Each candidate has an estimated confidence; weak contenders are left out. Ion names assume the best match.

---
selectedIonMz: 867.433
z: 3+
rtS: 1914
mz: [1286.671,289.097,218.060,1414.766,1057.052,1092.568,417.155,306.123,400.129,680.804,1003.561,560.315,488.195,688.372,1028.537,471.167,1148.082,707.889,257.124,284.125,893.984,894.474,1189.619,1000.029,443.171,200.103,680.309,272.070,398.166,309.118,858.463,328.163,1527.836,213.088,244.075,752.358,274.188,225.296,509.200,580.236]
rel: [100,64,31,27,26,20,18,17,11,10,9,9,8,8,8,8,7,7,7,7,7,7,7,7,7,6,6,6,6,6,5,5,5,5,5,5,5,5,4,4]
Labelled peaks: y5 at 560.315 | y6 at 688.372 | y9 at 1003.561 | y11 at 1189.619 | y12 at 1286.671 | y13 at 1414.766 | y13++ at 707.889 | y14 at 1527.836 | y16++ at 858.463 | y17++ at 893.984 | y19++ at 1000.029 | y20++ at 1028.537 | y21++ at 1057.052 | y22++ at 1092.568 | b2 at 218.060 | b3 at 289.097 | b4 at 417.155 | b5 at 488.195 | y23-NH3++ at 1148.082 | b4-NH3 at 400.129 | b5-NH3 at 471.167 | internal-AQ at 200.103 | internal-PD at 213.088 | internal-GAQ at 257.124 | internal-PDA at 284.125 | internal-GAQA at 328.163
Top hit: C(+57.02)GAQAGGPDASTIKPGETTIQGQVTR - confident
Chemical formula: C106H178N34O40S | Matched intensity: 82% | Bonds covered: 15 of 25 | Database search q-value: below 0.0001 | Source protein: DUF1416 domain-containing protein (OGH68_16880, A0ABY6I7M4) | Species: Streptomyces peucetius | Order not fixed by the main ion series: C1-G2, P8-D9, S11-T12, G16-E17, T18-I20, G22-R26

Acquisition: The sample analysed here came from Streptomyces peucetius subsp. caesius. Peptides were produced with trypsin as the protease. The mass spectrometer used was Q Exactive HF, with HCD as the fragmentation method.